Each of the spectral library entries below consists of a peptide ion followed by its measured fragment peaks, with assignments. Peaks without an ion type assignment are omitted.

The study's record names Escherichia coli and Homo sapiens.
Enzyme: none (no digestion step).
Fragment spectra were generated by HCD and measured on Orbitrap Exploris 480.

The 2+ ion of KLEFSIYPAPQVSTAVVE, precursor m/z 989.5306
```text
m/z:120.08; abundance:8; label:Imm-F
m/z:136.08; abundance:11; label:Imm-Y
m/z:148.06; abundance:12; label:y1
m/z:171.15; abundance:12; label:VV-CO internal
m/z:199.14; abundance:12; label:VV internal
m/z:226.12; abundance:39; label:PQ internal
m/z:247.13; abundance:31; label:y2
m/z:325.19; abundance:36; label:PQV internal
m/z:332.16; abundance:6; label:YPA internal
m/z:359.19; abundance:12; label:VSTA internal
m/z:371.23; abundance:8; label:b3
m/z:394.21; abundance:24; label:PAPQ internal
m/z:412.22; abundance:11; label:PQVS internal
m/z:493.28; abundance:19; label:PAPQV internal
m/z:518.30; abundance:8; label:b4
m/z:580.31; abundance:7; label:PAPQVS internal
m/z:584.30; abundance:9; label:PQVSTA internal
m/z:605.33; abundance:9; label:b5
m/z:637.84; abundance:18; label:b11²⁺
m/z:687.38; abundance:27; label:b12²⁺
m/z:690.42; abundance:8; label:a6
m/z:700.40; abundance:11; label:b6-H2O
m/z:718.41; abundance:43; label:b6
m/z:772.41; abundance:8; label:b14-H2O²⁺
m/z:807.93; abundance:10; label:b15-H2O²⁺
m/z:808.42; abundance:15; label:b15-NH3²⁺
m/z:853.48; abundance:15; label:a7
m/z:863.47; abundance:12; label:b7-H2O
m/z:881.48; abundance:75; label:b7
m/z:929.49; abundance:12; label:y9
m/z:950.53; abundance:9; label:a8
m/z:978.52; abundance:7; label:b8
m/z:1049.57; abundance:100; label:b9
m/z:1097.58; abundance:11; label:y11
m/z:1260.65; abundance:9; label:y12
m/z:1274.68; abundance:30; label:b11
m/z:1373.75; abundance:16; label:b12
m/z:1632.88; abundance:9; label:b15
```
Confidence: 99%

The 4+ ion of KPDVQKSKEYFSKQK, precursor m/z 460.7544
```text
m/z:120.08; abundance:14; label:Imm-F
m/z:129.10; abundance:77; label:y1-H2O
m/z:130.09; abundance:7; label:y1-NH3
m/z:136.08; abundance:9; label:Imm-Y
m/z:147.11; abundance:12; label:y1
m/z:185.09; abundance:9; label:PD-CO internal
m/z:213.09; abundance:28; label:PD internal
m/z:216.13; abundance:15; label:KS internal
m/z:245.65; abundance:6; label:y4²⁺
m/z:257.16; abundance:11; label:y2-H2O
m/z:258.14; abundance:12; label:y2-NH3
m/z:275.17; abundance:11; label:y2
m/z:312.16; abundance:9; label:PDV internal
m/z:324.16; abundance:6; label:b3-NH3
m/z:392.22; abundance:6; label:b7²⁺
m/z:400.72; abundance:6; label:y6²⁺
m/z:403.27; abundance:9; label:y3
m/z:428.73; abundance:6; label:y14⁴⁺
m/z:440.25; abundance:11; label:b4
m/z:456.50; abundance:38; label:p-NH3⁴⁺
m/z:456.75; abundance:49; label:p-NH3⁴⁺ M+1
m/z:490.30; abundance:33; label:y4
m/z:529.29; abundance:6; label:y8²⁺
m/z:551.28; abundance:7; label:b5-NH3
m/z:565.30; abundance:19; label:b14³⁺
m/z:565.63; abundance:37; label:b14³⁺ M+1
m/z:568.31; abundance:9; label:b5
m/z:571.31; abundance:100; label:y14³⁺
m/z:636.85; abundance:17; label:y10²⁺
m/z:637.36; abundance:29; label:y5
m/z:692.38; abundance:8; label:y11-NH3²⁺
m/z:700.88; abundance:5; label:y11²⁺
m/z:701.38; abundance:7; label:y11²⁺ M+1
m/z:719.37; abundance:12; label:b12²⁺
m/z:750.41; abundance:16; label:y12²⁺
m/z:799.42; abundance:8; label:y13-NH3²⁺
m/z:800.43; abundance:17; label:y6
m/z:807.93; abundance:23; label:y13²⁺
m/z:929.47; abundance:14; label:y7
m/z:1144.59; abundance:7; label:y9
```
Confidence: 99%